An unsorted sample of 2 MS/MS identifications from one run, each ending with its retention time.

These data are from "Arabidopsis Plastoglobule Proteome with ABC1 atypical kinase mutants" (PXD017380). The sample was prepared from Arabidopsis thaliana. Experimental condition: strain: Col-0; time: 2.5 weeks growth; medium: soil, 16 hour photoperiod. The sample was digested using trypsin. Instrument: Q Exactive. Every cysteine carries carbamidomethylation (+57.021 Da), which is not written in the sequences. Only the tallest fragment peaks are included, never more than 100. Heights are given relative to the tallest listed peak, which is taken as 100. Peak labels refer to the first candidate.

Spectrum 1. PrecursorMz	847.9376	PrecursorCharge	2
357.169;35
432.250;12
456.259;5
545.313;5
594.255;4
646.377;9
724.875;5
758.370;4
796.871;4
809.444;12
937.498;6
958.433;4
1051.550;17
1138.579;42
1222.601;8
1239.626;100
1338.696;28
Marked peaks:
* 432.250 = y4
* 646.377 = y6
* 724.875 = y13-H2O 2+
* 758.370 = b7
* 809.444 = y7
* 937.498 = y8
* 1051.550 = y9
* 1138.579 = y10
* 1222.601 = y11-NH3
* 1239.626 = y11
* 1338.696 = y12
Leading candidate: LDQVTSNQYTIDAVK
Probability: 0.99
Lower-ranked matches: nothing close
Retention time: 31.8 min

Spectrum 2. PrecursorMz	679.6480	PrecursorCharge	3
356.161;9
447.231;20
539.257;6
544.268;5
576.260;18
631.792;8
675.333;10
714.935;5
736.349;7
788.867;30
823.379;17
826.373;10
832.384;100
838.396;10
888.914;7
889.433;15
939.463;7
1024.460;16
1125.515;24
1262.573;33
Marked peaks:
* 356.161 = b3-H2O
* 576.260 = y5
* 631.792 = y11 2+
* 675.333 = y6
* 736.349 = y13-H2O 2+
* 788.867 = y14 2+
* 823.379 = y15-H2O 2+
* 832.384 = y15 2+
* 838.396 = y7
* 888.914 = y16 2+
* 1024.460 = y9
* 1125.515 = y10
* 1262.573 = y11
Leading candidate: EMISSVQHTGEYVEGENK
Probability: 0.99
Lower-ranked matches: nothing close
Retention time: 28.7 min